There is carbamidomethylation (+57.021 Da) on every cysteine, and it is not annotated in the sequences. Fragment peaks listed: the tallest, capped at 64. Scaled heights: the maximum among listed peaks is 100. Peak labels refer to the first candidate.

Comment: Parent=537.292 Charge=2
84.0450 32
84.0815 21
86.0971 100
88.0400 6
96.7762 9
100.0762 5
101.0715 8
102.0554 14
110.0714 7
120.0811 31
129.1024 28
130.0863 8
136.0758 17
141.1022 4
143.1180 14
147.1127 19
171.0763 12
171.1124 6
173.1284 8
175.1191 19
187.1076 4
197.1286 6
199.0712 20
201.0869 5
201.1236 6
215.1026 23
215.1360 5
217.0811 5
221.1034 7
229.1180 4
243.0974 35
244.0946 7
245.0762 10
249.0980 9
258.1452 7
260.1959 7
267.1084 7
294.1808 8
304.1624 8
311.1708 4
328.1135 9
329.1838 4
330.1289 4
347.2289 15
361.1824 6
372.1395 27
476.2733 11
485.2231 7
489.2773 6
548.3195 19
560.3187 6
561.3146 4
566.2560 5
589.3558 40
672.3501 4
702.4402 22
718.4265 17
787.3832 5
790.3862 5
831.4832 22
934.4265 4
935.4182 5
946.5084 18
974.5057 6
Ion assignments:
84.0450  E-H2O immonium
84.0815  K-NH3 immonium
86.0971  L/I immonium
88.0400  D immonium
100.0762  a1
102.0554  E immonium
129.1024  y1-H2O
130.0863  y1-NH3
147.1127  y1
173.1284  int SL-CO
199.0712  int ES-H2O
201.1236  int SL
215.1026  a2
217.0811  int ES
243.0974  b2
245.0762  int DE
260.1959  y2
347.2289  y3
372.1395  b3
476.2733  y4
485.2231  b4
589.3558  y5
702.4402  y6
831.4832  y7
946.5084  y8
First choice: [Delta:H(2)C(2)]-TDEILESLK, probability 0.80

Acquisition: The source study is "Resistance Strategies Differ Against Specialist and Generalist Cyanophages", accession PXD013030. Experimental condition: organism: Synechococcus; treatment: cyanophage infection. Digestion was done with trypsin. Run on Q Exactive, fragmented with HCD.